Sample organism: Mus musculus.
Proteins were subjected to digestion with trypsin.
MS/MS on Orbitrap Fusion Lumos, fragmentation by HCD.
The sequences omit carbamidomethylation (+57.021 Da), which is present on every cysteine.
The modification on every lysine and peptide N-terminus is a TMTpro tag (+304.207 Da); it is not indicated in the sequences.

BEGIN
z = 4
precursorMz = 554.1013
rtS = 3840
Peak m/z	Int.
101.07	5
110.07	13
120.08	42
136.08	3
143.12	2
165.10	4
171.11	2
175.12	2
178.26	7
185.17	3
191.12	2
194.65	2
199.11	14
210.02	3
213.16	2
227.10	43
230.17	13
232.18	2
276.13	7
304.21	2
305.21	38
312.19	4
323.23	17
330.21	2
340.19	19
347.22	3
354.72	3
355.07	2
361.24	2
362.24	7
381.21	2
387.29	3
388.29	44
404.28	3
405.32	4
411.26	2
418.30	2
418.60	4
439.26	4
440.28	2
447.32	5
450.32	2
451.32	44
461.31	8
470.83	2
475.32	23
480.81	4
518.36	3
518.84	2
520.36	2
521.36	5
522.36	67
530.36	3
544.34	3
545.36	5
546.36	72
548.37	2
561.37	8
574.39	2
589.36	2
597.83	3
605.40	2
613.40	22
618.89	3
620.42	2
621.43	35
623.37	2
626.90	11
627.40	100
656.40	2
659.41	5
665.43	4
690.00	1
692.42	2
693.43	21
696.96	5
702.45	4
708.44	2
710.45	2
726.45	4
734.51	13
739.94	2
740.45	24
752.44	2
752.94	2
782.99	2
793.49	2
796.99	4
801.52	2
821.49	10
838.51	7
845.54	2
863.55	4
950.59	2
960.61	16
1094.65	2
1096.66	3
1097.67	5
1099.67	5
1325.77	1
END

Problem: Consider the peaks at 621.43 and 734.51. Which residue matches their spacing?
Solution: The difference is 113.08, which corresponds to leucine or isoleucine (L/I), residue mass 113.08.

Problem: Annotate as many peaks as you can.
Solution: 451.32 = y1 +K, 522.36 = y2 +A, 621.43 = y3 +V, 734.51 = y4 +I, 863.55 = y5 +E, 960.61 = y6 +P, 480.81 = y6^2+, 696.96 = y7^2+ +K, 362.24 = b1 +G, 475.32 = b2 +I, 546.36 = b3 +A, 693.43 = b4 +F, 821.49 = b5 +Q, 627.40 = b6^2+ +K, 740.45 = b8^2+ +PE, 796.99 = b9^2+ +I, 845.54 = y5-H2O, 618.89 = b6-NH3^2+, 447.32 = a2, 518.36 = a3, 665.43 = a4, 793.49 = a5, 143.12 = internal-VA-CO, 171.11 = internal-VA, 185.17 = internal-IV-CO, 199.11 = internal-PE-CO, 213.16 = internal-IV, 227.10 = internal-PE, 276.13 = internal-FQ, 340.19 = internal-PEI, 439.26 = internal-PEIV, 530.36 = internal-KP, 561.37 = internal-QK, 659.41 = internal-KPE, 708.44 = internal-FQK, 101.07 = Q immonium, 120.08 = F immonium, 305.21 = cleaved tag

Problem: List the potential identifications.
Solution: GIAFQKPEIVAK - 0.99

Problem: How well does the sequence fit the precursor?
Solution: The calculated m/z is 554.1014, so the error is -0.2 ppm.

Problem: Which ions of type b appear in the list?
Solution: b1, b2, b3, b4, b5, b6, b8 and b9.

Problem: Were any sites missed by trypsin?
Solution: The peptide contains none.

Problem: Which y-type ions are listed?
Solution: y1, y2, y3, y4, y5, y6 and y7.